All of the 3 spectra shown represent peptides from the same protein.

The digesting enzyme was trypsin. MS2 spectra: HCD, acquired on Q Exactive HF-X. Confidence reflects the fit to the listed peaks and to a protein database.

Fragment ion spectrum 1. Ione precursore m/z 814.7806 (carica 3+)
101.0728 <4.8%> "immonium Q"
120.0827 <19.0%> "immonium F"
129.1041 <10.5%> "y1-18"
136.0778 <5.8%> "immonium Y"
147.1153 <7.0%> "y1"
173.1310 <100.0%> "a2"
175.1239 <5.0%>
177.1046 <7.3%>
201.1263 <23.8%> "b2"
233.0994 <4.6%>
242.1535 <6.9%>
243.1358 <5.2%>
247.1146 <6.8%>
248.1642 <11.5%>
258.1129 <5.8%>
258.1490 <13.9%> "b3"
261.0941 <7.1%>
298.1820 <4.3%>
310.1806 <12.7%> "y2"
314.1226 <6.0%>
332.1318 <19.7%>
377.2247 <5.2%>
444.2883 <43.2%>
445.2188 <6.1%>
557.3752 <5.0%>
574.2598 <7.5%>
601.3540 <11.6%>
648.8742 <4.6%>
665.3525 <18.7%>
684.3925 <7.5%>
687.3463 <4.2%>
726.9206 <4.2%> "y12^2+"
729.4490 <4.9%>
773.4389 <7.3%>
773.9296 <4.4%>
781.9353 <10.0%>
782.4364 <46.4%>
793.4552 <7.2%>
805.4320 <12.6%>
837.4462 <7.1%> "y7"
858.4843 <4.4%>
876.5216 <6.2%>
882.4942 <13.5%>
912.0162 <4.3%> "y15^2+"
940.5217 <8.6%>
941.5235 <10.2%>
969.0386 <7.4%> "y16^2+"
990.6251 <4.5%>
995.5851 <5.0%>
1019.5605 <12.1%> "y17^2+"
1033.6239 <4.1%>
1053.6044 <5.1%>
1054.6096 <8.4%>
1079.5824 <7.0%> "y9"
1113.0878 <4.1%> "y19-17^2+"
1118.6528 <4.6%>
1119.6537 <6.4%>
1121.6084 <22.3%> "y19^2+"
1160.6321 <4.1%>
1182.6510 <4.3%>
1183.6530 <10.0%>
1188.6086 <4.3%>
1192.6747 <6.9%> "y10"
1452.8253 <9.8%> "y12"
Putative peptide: SIGFTNEQIFIINKGDILEYK (prob. 0.99)
Looks chimeric with: EMAIELFKPFVM[Oxidation]R (2+, m/z 813.94): 261.09 is b2, 332.13 is b3, 445.22 is b4, 574.26 is b5, 665.35 is y5, 687.35 is b6, 793.46 is y6, 940.52 is y7, 1053.60 is y8, 1182.65 is y9

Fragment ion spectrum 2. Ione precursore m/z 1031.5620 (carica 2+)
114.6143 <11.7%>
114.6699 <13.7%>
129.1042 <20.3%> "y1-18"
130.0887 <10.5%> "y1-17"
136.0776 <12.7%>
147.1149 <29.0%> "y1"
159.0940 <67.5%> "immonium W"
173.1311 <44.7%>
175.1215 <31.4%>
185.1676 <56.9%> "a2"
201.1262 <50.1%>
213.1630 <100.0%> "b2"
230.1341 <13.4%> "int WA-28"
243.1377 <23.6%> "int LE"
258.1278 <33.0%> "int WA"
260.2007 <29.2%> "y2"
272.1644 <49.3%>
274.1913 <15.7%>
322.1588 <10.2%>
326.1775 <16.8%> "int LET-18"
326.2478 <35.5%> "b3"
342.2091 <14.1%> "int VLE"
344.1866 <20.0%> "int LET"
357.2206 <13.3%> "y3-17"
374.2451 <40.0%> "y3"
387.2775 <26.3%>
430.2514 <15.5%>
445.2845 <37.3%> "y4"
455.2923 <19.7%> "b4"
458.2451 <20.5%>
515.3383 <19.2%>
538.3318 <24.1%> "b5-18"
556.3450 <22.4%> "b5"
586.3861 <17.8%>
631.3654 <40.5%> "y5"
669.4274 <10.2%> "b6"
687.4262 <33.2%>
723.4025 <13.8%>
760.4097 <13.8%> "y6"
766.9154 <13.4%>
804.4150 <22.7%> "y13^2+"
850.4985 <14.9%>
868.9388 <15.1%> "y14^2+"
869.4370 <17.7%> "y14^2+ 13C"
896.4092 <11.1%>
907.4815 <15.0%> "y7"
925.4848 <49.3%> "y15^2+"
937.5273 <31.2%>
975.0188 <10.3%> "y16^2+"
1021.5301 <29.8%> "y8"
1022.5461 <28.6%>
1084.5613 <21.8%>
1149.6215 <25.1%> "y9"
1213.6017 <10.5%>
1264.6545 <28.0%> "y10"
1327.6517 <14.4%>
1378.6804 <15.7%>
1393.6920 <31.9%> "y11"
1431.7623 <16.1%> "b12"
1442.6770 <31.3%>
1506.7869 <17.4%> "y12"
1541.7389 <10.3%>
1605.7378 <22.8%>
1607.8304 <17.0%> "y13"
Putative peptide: IVLETLEDKNFEWANLK (prob. 0.99)
Looks chimeric with: TVAWYDNEM[Oxidation]SYTAQLVR (2+, m/z 1031.99): 175.12 is y1, 201.13 is b2, 272.16 is b3, 274.19 is y2, 387.28 is y3, 458.25 is b4, 515.34 is y4, 687.43 is y6, 937.53 is y8, 1084.56 is y9, 1213.60 is y10, 1327.65 is y11, 1442.68 is y12, 1605.74 is y13

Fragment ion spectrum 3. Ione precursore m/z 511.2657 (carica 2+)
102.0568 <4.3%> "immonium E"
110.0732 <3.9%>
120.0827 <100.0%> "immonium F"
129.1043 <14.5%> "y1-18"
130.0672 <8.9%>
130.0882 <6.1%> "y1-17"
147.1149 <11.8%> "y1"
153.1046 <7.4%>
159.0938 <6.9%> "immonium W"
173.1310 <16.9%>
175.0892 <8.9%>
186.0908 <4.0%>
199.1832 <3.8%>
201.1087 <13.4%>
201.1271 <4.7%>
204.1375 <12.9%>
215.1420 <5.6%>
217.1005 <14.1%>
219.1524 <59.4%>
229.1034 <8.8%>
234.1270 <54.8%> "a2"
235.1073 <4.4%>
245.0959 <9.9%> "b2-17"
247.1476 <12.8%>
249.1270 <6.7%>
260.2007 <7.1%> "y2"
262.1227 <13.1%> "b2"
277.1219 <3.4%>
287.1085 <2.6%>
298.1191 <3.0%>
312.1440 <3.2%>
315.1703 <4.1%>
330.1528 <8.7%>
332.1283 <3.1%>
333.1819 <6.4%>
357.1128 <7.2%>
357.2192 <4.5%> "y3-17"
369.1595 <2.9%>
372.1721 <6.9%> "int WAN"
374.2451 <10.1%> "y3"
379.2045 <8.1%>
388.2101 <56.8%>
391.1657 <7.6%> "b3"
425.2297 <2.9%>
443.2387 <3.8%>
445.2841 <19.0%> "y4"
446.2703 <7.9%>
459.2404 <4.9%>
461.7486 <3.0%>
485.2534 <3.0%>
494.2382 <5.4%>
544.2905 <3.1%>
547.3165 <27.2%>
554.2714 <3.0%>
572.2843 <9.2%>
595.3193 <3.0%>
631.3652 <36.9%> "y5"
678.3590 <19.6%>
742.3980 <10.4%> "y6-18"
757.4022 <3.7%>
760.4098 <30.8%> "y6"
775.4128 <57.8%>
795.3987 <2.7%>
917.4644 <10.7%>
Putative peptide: NFEWANLK (prob. 0.99)
Looks chimeric with: VFPMTLEGK (2+, m/z 511.28): 204.14 is y2, 247.15 is b2, 333.18 is y3, 446.27 is y4, 547.32 is y5, 678.36 is y6, 775.41 is y7

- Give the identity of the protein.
  Ribonuclease J (rnjB, A0A1D2KR52, Brochothrix thermosphacta).

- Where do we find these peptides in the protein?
  SIGFTNEQIFIINKGDILEYK (407-427), IVLETLEDKNFEWANLK (513-529), NFEWANLK (522-529).

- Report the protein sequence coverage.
  Of 558 residues, they cover 38 (7%).